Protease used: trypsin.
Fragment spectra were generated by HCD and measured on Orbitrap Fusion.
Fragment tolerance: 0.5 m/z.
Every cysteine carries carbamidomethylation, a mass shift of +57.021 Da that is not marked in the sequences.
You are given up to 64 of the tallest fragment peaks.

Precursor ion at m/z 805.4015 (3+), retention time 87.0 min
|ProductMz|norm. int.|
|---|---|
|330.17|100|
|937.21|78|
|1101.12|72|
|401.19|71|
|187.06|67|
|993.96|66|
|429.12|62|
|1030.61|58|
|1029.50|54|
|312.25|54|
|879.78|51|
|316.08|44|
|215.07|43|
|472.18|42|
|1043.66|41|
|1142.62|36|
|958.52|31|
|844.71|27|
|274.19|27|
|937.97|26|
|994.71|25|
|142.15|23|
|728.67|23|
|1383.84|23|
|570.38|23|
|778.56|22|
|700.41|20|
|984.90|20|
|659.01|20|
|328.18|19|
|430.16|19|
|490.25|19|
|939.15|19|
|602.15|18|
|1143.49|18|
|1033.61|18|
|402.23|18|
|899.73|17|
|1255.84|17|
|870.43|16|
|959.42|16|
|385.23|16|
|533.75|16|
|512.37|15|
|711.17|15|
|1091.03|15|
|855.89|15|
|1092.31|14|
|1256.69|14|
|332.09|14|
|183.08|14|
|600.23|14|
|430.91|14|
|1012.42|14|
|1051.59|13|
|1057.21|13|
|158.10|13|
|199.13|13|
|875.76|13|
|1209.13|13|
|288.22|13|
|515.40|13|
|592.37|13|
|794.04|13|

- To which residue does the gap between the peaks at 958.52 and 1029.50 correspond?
  Observed difference: 70.98. Matching residue: alanine (A). Residue mass: 71.04.

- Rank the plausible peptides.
  ITDVIDSDTAQLIAEEMGHTVR, probability 0.99

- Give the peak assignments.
  - 274.19: y2 +VR
- 512.37: y4 +HT
- 700.41: y6 +MG
- 958.52: y8 +EE
- 1029.50: y9 +A
- 515.40: y9^2+
- 1142.62: y10 +I
- 1255.84: y11 +L
- 1383.84: y12 +Q
- 778.56: y14^2+ +TA
- 879.78: y16^2+ +SD
- 937.21: y17^2+ +D
- 993.96: y18^2+ +I
- 215.07: b2 +IT
- 330.17: b3 +D
- 429.12: b4 +V
- 158.10: y1-NH3
- 1012.42: y9-NH3
- 312.25: b3-H2O
- 187.06: a2
- 430.16: b4 isotope
- 959.42: y8 isotope
- 1143.49: y10 isotope
- 1256.69: y11 isotope